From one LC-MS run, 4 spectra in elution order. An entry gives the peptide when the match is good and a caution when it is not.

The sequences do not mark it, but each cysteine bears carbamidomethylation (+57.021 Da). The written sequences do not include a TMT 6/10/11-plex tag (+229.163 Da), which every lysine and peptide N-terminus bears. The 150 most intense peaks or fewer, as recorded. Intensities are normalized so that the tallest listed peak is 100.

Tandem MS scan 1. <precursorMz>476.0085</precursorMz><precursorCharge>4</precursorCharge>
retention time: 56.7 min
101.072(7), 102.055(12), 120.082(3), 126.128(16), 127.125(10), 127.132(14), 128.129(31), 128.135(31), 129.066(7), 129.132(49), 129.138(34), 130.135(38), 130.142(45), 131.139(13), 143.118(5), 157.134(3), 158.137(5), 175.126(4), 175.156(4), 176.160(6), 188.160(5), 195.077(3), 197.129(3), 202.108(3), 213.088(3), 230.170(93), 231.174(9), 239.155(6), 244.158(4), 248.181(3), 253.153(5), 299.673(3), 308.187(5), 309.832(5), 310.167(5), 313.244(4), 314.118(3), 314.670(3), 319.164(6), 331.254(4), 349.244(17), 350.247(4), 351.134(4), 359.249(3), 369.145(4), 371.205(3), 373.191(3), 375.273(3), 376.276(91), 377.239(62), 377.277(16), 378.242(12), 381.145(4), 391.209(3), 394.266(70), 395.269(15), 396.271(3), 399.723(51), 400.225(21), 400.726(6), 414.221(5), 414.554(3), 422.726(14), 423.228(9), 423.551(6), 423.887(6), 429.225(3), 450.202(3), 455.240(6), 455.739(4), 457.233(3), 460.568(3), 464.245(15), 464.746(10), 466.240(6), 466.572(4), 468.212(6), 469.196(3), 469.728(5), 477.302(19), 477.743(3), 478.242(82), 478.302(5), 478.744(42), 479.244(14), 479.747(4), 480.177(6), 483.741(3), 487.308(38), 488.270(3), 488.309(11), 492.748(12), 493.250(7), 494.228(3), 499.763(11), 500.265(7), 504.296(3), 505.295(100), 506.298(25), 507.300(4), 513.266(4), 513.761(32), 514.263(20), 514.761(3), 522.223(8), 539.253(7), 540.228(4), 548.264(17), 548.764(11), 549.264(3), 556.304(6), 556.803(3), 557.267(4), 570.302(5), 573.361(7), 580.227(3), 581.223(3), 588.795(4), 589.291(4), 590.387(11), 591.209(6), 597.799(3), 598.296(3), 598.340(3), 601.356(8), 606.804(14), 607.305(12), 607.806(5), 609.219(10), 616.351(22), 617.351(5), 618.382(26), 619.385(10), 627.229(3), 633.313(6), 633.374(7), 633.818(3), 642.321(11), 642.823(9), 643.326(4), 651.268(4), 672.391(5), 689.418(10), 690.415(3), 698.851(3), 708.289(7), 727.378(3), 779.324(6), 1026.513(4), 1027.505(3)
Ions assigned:
ion	m/z
y1+ +K	376.276
y3+ +QE	633.374
y7++	557.267
y8++ +V	606.804
y9++ +A	642.321
b1+ +F	377.239
b2+ +Q	505.295
b3+ +L	618.382
b4+ +A	689.418
b7+ +VE[+37.9469]A	1026.513
y1-NH3+	359.249
y2-H2O+	487.308
y2-H2O++	244.158
y3-NH3+	616.351
y3-H2O++	308.187
y7-H2O++	548.264
y8-H2O++	597.799
y9-H2O++	633.313
b2-NH3+	488.270
b3-NH3+	601.356
b4-NH3+	672.391
a1+	349.244
a3+	590.387
Q immonium	101.072
E immonium	102.055
F immonium	120.082
intact tag	230.170
reporter	126.128
reporter	127.125
reporter	127.132
reporter	128.129
reporter	128.135
reporter	129.132
reporter	129.138
reporter	130.135
reporter	130.142
reporter	131.139
intact tag M+1	231.174
a1+ M+1	350.247
y1+ M+1	377.277
b1+ M+1	378.242
y2-H2O+ M+1	488.309
b2+ M+1	506.298
b2+ M+2	507.300
y7-H2O++ M+1	548.764
y7-H2O++ M+2	549.264
y8-H2O++ M+1	598.296
y8++ M+1	607.305
y8++ M+2	607.806
y3-NH3+ M+1	617.351
b3+ M+1	619.385
y9-H2O++ M+1	633.818
y9++ M+1	642.823
y9++ M+2	643.326
b4+ M+1	690.415
ID: FQLAVEALEQEK with a calcium ion in place of two protons (+37.947 Da) (unlocalised)
ID confidence: 90%
Not ruled out: n/a
Organism: Mus musculus
Precursor neutral mass: 1900.005 Da

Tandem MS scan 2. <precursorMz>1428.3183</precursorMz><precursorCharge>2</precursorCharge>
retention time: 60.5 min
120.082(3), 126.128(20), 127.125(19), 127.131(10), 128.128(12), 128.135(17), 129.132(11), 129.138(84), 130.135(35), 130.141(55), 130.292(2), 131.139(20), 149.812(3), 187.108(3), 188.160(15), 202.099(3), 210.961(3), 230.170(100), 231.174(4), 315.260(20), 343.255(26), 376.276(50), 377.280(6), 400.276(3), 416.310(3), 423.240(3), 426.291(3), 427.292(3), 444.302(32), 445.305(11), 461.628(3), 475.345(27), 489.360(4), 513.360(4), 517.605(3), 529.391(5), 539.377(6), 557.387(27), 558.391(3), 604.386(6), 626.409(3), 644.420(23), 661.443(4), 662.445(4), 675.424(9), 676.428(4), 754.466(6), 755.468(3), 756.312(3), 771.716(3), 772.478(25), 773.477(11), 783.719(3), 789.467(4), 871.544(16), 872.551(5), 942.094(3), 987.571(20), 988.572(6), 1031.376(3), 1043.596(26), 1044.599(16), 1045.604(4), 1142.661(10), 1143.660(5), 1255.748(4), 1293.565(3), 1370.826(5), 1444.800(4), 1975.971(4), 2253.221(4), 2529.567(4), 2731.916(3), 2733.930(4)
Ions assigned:
ion	m/z
y1+ +K	376.276
y2+ +V	475.345
y3+ +E	604.386
y4+ +A	675.424
y5+ +N	789.467
y7+ +PT	987.571
b1+ +I	343.255
b2+ +T	444.302
b3+ +L	557.387
b4+ +S	644.420
b5+ +Q	772.478
b6+ +V	871.544
b8+ +GD	1043.596
b9+ +V	1142.661
b10+ +L	1255.748
b2-H2O+	426.291
b3-H2O+	539.377
b4-H2O+	626.409
b5-H2O+	754.466
a1+	315.260
a2+	416.310
a3+	529.391
intact tag	230.170
reporter	126.128
reporter	127.125
reporter	127.131
reporter	128.128
reporter	128.135
reporter	129.132
reporter	129.138
reporter	130.135
reporter	130.141
reporter	131.139
intact tag M+1	231.174
y1+ M+1	377.280
b2+ M+1	445.305
b3+ M+1	558.391
y4+ M+1	676.428
b5-H2O+ M+1	755.468
b5+ M+1	773.477
b6+ M+1	872.551
y7+ M+1	988.572
b8+ M+1	1044.599
b8+ M+2	1045.604
b9+ M+1	1143.660
ID: ITLSQVGDVLRALGTN[+0.9840]PTNAEVK
ID confidence: 85%
Not ruled out: another sequence or form (confidence 15%)
Calculated monoisotopic mass: 2854.6170 Da
Precursor mass error: +1.8 ppm
Matched intensity: 88%
Organism: Mus musculus
Precursor neutral mass: 2854.622 Da
Residues whose order the peaks leave open: G7-D8, R11-N16, P17-T18

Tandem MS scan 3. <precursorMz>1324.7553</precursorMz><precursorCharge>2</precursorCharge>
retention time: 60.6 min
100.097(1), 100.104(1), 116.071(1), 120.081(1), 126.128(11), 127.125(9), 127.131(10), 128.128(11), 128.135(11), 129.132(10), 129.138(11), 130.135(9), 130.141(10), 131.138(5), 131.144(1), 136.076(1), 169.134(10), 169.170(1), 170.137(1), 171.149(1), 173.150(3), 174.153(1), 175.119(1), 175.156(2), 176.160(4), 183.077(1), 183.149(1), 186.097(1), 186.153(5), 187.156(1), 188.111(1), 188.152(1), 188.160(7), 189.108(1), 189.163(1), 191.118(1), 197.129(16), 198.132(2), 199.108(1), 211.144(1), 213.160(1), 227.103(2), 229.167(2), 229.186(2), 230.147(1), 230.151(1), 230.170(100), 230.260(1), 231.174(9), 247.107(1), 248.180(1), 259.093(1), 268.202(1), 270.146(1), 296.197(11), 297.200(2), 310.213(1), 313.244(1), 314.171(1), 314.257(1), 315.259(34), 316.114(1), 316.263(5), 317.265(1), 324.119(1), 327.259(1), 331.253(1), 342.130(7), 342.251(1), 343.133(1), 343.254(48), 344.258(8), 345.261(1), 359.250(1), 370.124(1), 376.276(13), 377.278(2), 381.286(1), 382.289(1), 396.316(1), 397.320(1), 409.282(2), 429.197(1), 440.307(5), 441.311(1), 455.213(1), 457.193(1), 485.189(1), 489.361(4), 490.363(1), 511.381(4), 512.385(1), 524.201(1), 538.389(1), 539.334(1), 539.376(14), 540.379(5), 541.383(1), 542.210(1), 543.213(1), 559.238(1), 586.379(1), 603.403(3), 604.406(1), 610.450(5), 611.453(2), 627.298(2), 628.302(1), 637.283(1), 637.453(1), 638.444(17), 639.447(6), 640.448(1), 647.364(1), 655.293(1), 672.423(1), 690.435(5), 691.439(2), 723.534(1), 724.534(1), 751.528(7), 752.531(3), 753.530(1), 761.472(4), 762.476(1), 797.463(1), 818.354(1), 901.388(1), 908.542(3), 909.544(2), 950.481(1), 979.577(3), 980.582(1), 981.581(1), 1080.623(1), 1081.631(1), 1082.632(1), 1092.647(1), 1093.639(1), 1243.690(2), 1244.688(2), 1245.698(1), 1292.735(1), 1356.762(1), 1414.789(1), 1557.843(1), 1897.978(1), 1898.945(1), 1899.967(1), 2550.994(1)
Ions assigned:
ion	m/z
y1+ +K	376.276
y2+ +I	489.361
y3+ +N	603.403
y4+ +S	690.435
y5+ +A	761.472
y6+ +F	908.542
y7+ +A	979.577
y8+ +T	1080.623
y9+ +Y	1243.690
y10+ +I	1356.762
y15+	1897.978
b1+ +I	343.254
b2+ +P	440.307
b3+ +V	539.376
b4+ +V	638.444
b5+ +L	751.528
b8+ +PED	1092.647
b10+ +E[+14.0157]G	1292.735
y1-NH3+	359.250
y3-NH3+	586.379
y4-H2O+	672.423
a1+	315.259
a3+	511.381
a4+	610.450
a5+	723.534
int PV-CO	169.134
int LP-CO	183.149
int PV	197.129
int PE-CO	199.108
int LP	211.144
int VL	213.160
int PE	227.103
int DE[+14.0157]	259.093
int PVV	296.197
int VLP	310.213
int E[+14.0157]GI	314.171
int DE[+14.0157]G	316.114
int PED-H2O	324.119
int PED	342.130
int PVVL	409.282
int DE[+14.0157]GI	429.197
int LPED	455.213
int PEDE[+14.0157]	485.189
int PEDE[+14.0157]G	542.210
int PEDE[+14.0157]GI	655.293
F immonium	120.081
Y immonium	136.076
intact tag	230.170
reporter	126.128
reporter	127.125
reporter	127.131
reporter	128.128
reporter	128.135
reporter	129.132
reporter	129.138
reporter	130.135
reporter	130.141
reporter	131.138
reporter	131.144
int PV-CO M+1	170.137
int PV M+1	198.132
intact tag M+1	231.174
int PVV M+1	297.200
a1+ M+1	316.263
a1+ M+2	317.265
int PED M+1	343.133
b1+ M+1	344.258
b1+ M+2	345.261
y1+ M+1	377.278
b2+ M+1	441.311
y2+ M+1	490.363
a3+ M+1	512.385
b3+ M+1	540.379
b3+ M+2	541.383
int PEDE[+14.0157]G M+1	543.213
y3+ M+1	604.406
a4+ M+1	611.453
b4+ M+1	639.447
b4+ M+2	640.448
y4+ M+1	691.439
a5+ M+1	724.534
b5+ M+1	752.531
b5+ M+2	753.530
y5+ M+1	762.476
y6+ M+1	909.544
y7+ M+1	980.582
y7+ M+2	981.581
y8+ M+1	1081.631
y8+ M+2	1082.632
y9+ M+1	1244.688
y9+ M+2	1245.698
ID: IPVVLPEDE[+14.0157]GIYTAFASNIK
ID confidence: 40%
Not ruled out: IPVVLPE[+14.0157]DEGIYTAFASNIK (confidence 35%); IPVVLPED[+14.0157]EGIYTAFASNIK (confidence 10%); another sequence or form (confidence 15%)
These differ only in where the modification sits.
Organism: Mus musculus
Precursor neutral mass: 2647.496 Da

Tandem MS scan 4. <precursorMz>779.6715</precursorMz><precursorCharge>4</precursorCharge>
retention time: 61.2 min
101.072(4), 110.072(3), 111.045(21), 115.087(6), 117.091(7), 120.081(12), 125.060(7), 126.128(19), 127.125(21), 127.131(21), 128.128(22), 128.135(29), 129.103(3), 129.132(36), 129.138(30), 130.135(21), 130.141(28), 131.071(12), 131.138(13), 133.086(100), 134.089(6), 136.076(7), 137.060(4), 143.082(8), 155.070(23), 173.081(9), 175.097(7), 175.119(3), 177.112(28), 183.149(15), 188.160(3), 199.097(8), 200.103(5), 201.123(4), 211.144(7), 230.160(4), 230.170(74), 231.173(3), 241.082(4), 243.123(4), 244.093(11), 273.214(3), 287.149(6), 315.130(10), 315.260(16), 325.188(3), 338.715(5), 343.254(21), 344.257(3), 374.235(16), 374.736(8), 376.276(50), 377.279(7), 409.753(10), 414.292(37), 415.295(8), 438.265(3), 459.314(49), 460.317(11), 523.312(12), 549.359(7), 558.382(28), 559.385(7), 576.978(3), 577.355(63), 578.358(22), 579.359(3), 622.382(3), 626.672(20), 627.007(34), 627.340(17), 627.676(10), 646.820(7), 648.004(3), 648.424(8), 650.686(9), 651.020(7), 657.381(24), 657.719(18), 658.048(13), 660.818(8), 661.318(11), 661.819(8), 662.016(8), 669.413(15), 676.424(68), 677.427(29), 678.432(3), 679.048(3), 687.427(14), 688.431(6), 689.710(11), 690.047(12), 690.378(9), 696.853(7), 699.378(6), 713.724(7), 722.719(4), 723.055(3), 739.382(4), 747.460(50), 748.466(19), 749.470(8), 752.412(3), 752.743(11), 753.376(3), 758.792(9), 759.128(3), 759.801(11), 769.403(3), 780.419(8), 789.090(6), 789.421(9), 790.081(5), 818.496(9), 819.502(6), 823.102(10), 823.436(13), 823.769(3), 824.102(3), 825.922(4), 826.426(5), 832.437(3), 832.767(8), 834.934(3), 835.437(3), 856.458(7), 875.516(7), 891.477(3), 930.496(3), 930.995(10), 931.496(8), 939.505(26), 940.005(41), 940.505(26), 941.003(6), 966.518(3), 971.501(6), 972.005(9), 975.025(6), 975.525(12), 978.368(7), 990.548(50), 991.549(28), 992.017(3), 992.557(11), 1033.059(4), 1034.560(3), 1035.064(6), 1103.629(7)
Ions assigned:
ion	m/z
y1+ +K	376.276
y14++	856.458
b1+ +L	343.254
b2+ +A	414.292
b3+ +Y	577.355
b4+ +V	676.424
b5+ +A	747.460
b6+ +A	818.496
b7+ +G	875.516
b8+ +D	990.548
b9+ +L	1103.629
a1+	315.260
a3+	549.359
a4+	648.424
int AAG	200.103
int AGD	244.093
int AAGD	315.130
Q immonium	101.072
F immonium	120.081
Y immonium	136.076
intact tag	230.170
reporter	126.128
reporter	127.125
reporter	127.131
reporter	128.128
reporter	128.135
reporter	129.132
reporter	129.138
reporter	130.135
reporter	130.141
reporter	131.138
intact tag M+1	231.173
b1+ M+1	344.257
y1+ M+1	377.279
b2+ M+1	415.295
b3+ M+1	578.358
b3+ M+2	579.359
b4+ M+1	677.427
b4+ M+2	678.432
b5+ M+1	748.466
b5+ M+2	749.470
b6+ M+1	819.502
b8+ M+1	991.549
b8+ M+2	992.557
ID: LAYVAAGDLAPMNAFFGGLAAQEVMK with an M+2 precursor
ID confidence: 85%
Not ruled out: another sequence or form (confidence 15%)
Calculated monoisotopic mass: 3112.6495 Da
Matched intensity: 46%
Organism: Mus musculus
Precursor neutral mass: 3114.657 Da (M+2 peak)
Residues whose order the peaks leave open: A10-M12, N13-M25

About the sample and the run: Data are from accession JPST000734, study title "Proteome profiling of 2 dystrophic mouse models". This sample is of Mus musculus origin. The sample: strain: C57BL/6 background; material: tibialis anterior muscle; health: mixed: healthy and Duchenne muscular dystrophy models; multiplexed genotypes: wild type, mdx, mdx52 (3 mice each); fraction: IEF fraction 40. The protease here was trypsin. Instrument = Q Exactive; fragmentation = HCD.